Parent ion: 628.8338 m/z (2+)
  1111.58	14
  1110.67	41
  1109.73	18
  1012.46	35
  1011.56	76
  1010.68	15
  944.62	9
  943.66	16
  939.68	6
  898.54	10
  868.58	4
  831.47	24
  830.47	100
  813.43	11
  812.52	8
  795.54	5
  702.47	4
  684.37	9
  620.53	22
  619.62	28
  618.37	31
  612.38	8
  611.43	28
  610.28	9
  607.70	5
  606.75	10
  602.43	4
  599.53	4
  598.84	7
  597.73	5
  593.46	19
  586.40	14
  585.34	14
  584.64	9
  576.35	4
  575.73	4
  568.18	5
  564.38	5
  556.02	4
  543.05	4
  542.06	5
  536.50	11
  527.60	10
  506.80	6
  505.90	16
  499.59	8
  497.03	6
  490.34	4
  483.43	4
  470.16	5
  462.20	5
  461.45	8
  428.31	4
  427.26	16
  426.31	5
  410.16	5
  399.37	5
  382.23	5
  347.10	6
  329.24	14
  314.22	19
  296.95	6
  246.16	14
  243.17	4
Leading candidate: ANQLPDRSEVK (very high)
Formula: C52H89N17O19
Calculated monoisotopic mass: 1255.6521 Da
Precursor error: +0.8 ppm
Matched intensity: 56%
Backbone bonds with an ion: 8 of 10
Protein's organism: Bacillus subtilis
Residues whose order the peaks leave open: P5-D6, S8-E9
Identified fragments:
246.16: y2
462.20: y4
618.37: y5
830.47: y7
943.66: y8
536.50: y9^2
593.46: y10^2
314.22: b3
427.26: b4
795.54: b7
1011.56: b9
1110.67: b10
812.52: y7-H2O
813.43: y7-NH3
410.16: b4-NH3
399.37: a4
428.31: b4 13C
831.47: y7 13C
944.62: y8 13C
1012.46: b9 13C
1111.58: b10 13C

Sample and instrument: Taxonomy: Bacillus subtilis subsp. subtilis str. 168. Conditions of this sample: strain: 168 trp+; material: cells; extract: Lys-C digest; method: LTQ Orbitrap Elite, CID. Fragmentation: CID. MS2 resolution: low (0.5 m/z tolerance).